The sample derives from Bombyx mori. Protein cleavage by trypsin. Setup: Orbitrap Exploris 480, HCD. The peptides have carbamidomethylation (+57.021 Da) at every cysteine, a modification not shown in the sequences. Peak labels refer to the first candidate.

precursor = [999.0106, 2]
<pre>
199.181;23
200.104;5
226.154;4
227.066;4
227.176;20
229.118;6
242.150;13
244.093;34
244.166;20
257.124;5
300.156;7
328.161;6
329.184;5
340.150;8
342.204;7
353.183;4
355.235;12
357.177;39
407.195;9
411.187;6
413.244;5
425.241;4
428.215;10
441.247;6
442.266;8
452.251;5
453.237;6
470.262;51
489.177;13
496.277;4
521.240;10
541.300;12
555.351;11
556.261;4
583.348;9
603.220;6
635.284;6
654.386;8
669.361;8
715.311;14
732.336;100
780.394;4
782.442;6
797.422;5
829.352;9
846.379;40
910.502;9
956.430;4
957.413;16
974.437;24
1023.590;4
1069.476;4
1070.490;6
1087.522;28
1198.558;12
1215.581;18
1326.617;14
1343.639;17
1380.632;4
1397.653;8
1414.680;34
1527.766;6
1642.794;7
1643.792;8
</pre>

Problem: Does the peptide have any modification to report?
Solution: Yes. To be listed: dioxidation on M15.

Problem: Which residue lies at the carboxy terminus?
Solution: It is lysine (K).

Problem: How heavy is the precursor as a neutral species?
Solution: M = (m/z − 1.00728) × 2 = 1996.007 Da.

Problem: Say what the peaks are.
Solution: 244.17 (y2 +PK); 407.20 (y3 +M(diox)); 521.24 (y4 +N); 635.28 (y5 +N); 732.34 (y6 +P); 846.38 (y7 +N); 974.44 (y8 +Q); 1087.52 (y9 +L); 1215.58 (y10 +Q); 1343.64 (y11 +Q); 1414.68 (y12 +A); 1527.77 (y13 +I); 1642.79 (y14 +D); 227.18 (b2 +IL); 355.24 (b3 +Q); 470.26 (b4 +D); 583.35 (b5 +I); 654.39 (b6 +A); 782.44 (b7 +Q); 910.50 (b8 +Q); 1023.59 (b9 +L); 226.15 (y2-H2O); 715.31 (y6-NH3); 829.35 (y7-NH3); 957.41 (y8-NH3); 1070.49 (y9-NH3); 1198.56 (y10-NH3); 1326.62 (y11-NH3); 1397.65 (y12-NH3); 452.25 (b4-H2O); 453.24 (b4-NH3); 199.18 (a2); 442.27 (a4); 555.35 (a5); 200.10 (int AQ); 229.12 (int DI); 242.15 (int LQ); 244.09 (int QD); 257.12 (int QQ); 300.16 (int DIA); 328.16 (int AQQ); 357.18 (int LQD); 428.22 (int QDIA); 441.25 (int IAQQ); 489.18 (int PNNM(diox)); 1643.79 (y14 isotope)

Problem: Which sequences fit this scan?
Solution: {"ILQDIAQQLQNPNNM(diox)PK": "90%"}

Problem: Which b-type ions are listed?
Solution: b2, b3, b4, b5, b6, b7, b8 and b9.

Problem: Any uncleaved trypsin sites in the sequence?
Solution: No site was missed.

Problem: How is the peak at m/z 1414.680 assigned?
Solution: m/z 1414.680: y12, the last 12 residues (AQQLQNPNNMPK), charge 1+.

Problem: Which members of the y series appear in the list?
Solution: y2, y3, y4, y5, y6, y7, y8, y9, y10, y11, y12, y13 and y14.